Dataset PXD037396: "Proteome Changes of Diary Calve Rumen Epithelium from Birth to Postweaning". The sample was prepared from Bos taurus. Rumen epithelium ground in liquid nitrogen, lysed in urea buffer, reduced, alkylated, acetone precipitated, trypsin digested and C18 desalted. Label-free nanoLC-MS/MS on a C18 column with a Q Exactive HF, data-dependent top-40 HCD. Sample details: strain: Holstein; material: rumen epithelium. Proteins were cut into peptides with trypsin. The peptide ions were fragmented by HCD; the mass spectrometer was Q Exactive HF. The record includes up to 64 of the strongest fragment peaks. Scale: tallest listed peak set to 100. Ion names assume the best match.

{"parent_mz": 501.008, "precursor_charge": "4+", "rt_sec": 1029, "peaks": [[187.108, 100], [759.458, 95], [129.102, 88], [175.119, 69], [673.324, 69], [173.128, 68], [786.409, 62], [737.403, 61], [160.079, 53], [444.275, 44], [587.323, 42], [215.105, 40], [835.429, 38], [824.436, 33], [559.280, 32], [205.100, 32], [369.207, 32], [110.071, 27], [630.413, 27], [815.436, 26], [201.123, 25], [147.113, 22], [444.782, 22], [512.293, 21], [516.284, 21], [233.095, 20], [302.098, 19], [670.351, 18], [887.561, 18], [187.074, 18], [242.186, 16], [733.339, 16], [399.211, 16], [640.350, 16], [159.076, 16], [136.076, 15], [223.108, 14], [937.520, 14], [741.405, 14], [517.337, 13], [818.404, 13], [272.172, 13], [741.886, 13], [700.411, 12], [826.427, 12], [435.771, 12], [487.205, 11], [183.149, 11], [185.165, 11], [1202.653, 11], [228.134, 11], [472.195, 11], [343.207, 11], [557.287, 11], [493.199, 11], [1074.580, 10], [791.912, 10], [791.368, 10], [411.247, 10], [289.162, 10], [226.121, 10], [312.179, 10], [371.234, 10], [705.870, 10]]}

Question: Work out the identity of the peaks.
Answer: 175.119 = y1 +R, 312.179 = y2 +H, 399.211 = y3 +S, 512.293 = y4 +L, 640.350 = y5 +Q, 737.403 = y6 +P, 369.207 = y6^2+, 824.436 = y7 +S, 937.520 = y8 +L, 1074.580 = y9 +H, 670.351 = y12^2+ +HGA, 705.870 = y13^2+ +A, 791.912 = y15^2+ +TA, 835.429 = y16^2+ +S, 557.287 = y16^3+, 233.095 = b2 +MT, 826.427 = y16-H2O^2+, 205.100 = a2, 110.071 = imm(H)

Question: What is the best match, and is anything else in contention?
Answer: MTVSTAAHGAHLSPQLSHR
Confidence: 0.99
Alternative assignments: none
Probable co-eluting peptide: IKEIAVTVK/2 at m/z 500.82, with 147.113 = y1, 242.186 = b2, 517.337 = y5, 630.413 = y6, 759.458 = y7, 887.561 = y8